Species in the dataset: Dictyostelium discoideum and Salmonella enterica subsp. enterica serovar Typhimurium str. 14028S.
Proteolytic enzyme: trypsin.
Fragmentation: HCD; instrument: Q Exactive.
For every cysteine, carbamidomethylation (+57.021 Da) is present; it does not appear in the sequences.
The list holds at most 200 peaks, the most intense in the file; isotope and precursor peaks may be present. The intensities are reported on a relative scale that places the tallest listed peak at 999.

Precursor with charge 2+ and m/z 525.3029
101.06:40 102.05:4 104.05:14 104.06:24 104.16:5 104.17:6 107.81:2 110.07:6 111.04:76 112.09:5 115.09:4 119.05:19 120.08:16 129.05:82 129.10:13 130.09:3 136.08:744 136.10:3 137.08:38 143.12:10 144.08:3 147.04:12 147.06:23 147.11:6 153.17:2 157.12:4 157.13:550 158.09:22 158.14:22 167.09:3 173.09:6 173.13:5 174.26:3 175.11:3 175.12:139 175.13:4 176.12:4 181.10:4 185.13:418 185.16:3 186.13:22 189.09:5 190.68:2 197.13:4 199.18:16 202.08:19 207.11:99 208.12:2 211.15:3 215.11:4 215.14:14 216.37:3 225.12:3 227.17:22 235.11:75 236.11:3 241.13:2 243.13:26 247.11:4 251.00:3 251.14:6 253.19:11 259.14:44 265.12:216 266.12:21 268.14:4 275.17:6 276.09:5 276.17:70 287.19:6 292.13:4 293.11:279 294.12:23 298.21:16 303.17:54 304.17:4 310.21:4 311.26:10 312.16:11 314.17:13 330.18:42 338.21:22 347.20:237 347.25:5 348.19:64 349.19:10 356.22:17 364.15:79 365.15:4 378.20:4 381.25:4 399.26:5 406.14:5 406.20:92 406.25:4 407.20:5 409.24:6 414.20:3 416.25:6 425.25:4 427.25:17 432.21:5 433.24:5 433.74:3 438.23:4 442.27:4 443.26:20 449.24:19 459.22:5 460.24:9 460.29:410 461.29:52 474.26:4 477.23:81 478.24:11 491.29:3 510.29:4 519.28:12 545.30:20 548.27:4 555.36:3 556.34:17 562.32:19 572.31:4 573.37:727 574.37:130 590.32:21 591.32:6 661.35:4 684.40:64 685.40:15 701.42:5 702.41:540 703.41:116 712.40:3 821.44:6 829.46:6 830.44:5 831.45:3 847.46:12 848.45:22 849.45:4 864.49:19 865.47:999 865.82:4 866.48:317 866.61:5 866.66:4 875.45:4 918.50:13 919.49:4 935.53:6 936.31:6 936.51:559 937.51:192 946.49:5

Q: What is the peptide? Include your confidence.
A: IAYQ[Deamidated]LLATR (very strong)

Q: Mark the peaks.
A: [(175.12, "y1"), (276.17, "y2"), (347.20, "y3"), (460.29, "y4"), (573.37, "y5"), (287.19, "y5^2+"), (702.41, "y6"), (865.47, "y7"), (433.24, "y7^2+"), (936.51, "y8"), (185.13, "b2"), (348.19, "b3"), (477.23, "b4"), (590.32, "b5"), (158.09, "y1-17"), (259.14, "y2-17"), (442.27, "y4-18"), (443.26, "y4-17"), (555.36, "y5-18"), (556.34, "y5-17"), (684.40, "y6-18"), (847.46, "y7-18"), (848.45, "y7-17"), (918.50, "y8-18"), (919.49, "y8-17"), (330.18, "b3-18"), (459.22, "b4-18"), (572.31, "b5-18"), (157.13, "a2"), (449.24, "a4"), (562.32, "a5"), (173.09, "AT internal"), (199.18, "LL-28 internal"), (207.11, "AY-28 internal"), (215.14, "Q[Deamidated]L-28 internal"), (227.17, "LL internal"), (235.11, "AY internal"), (243.13, "Q[Deamidated]L internal"), (265.12, "YQ[Deamidated]-28 internal"), (293.11, "YQ[Deamidated] internal"), (298.21, "LLA internal"), (356.22, "Q[Deamidated]LL internal"), (364.15, "AYQ[Deamidated] internal"), (399.26, "LLAT internal"), (406.20, "YQ[Deamidated]L internal"), (427.25, "Q[Deamidated]LLA internal"), (519.28, "YQ[Deamidated]LL internal"), (112.09, "imm R-17"), (136.08, "imm Y"), (137.08, "imm Y 13C"), (158.14, "a2 13C"), (176.12, "y1 13C"), (186.13, "b2 13C"), (208.12, "AY-28 internal 13C"), (236.11, "AY internal 13C"), (266.12, "YQ[Deamidated]-28 internal 13C"), (294.12, "YQ[Deamidated] internal 13C"), (349.19, "b3 13C"), (365.15, "AYQ[Deamidated] internal 13C"), (407.20, "YQ[Deamidated]L internal 13C"), (433.74, "y7^2+ 13C"), (461.29, "y4 13C"), (478.24, "b4 13C"), (574.37, "y5 13C"), (591.32, "b5 13C"), (685.40, "y6-18 13C"), (703.41, "y6 13C"), (849.45, "y7-17 13C"), (866.48, "y7 13C"), (937.51, "y8 13C")]

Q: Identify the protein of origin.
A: Major vault protein beta (mvpB, P54659, Dictyostelium discoideum), residues 233 to 241.

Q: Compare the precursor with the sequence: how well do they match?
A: Using the theoretical m/z of 525.3031, one obtains an error of -0.4 ppm.

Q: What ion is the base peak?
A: The peak at m/z 865.47 is assigned to y7, which represents the last 7 residues (YQLLATR), charge 1+.